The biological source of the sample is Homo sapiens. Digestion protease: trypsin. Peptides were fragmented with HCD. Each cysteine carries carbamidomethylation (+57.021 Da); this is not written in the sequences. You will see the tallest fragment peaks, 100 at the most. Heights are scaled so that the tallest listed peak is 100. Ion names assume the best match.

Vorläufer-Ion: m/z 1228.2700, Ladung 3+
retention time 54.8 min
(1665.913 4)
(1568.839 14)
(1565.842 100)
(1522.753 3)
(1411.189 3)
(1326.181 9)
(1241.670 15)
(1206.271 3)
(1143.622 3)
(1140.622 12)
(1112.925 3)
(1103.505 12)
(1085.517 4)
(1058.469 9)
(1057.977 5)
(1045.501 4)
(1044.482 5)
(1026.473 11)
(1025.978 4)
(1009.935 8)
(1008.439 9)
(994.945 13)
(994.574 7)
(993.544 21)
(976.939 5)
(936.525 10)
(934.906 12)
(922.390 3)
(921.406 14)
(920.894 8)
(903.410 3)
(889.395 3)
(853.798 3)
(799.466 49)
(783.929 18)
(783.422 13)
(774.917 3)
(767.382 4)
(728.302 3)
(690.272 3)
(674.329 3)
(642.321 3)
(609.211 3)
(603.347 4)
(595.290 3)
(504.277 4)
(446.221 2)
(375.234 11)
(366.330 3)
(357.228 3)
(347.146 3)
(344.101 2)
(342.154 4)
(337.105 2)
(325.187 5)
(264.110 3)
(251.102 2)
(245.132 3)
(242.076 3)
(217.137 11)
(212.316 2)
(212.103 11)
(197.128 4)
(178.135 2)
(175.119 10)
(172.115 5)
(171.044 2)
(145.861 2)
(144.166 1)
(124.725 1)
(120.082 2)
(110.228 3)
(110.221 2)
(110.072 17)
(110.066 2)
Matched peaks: 175.119 y1, 375.234 y3, 504.277 y4, 603.347 y5, 799.466 y7, 936.525 y8, 993.544 y9, 1140.622 y10, 1241.670 y11, 1565.842 y14, 783.422 y14(2+), 245.132 b2, 690.272 b7, 357.228 y3-H2O, 774.917 y14-NH3(2+), 217.137 a2, 197.128 int(VP), 212.103 int(PN), 325.187 int(PNI), 342.154 int(GHF), 110.072 H immonium, 120.082 F immonium, 783.929 y14(2+) 13C
Suggested sequence: MLDSGADYLHLDVMDGHFVPNITFGHPVVESLR via the M+1 peak, probability 0.90
PTMs: none
Chemical formula: C165H249N43O49S2
Theoretical neutral mass: 3680.7756 Da
Explained intensity: 57%
Bonds covered: 12 of 32
Observed mass: 3681.788 Da (M+1 peak)
Order taken from the database: M1-L2, D3-D7, Y8-V19, P20-I22, P27-V28, S31-L32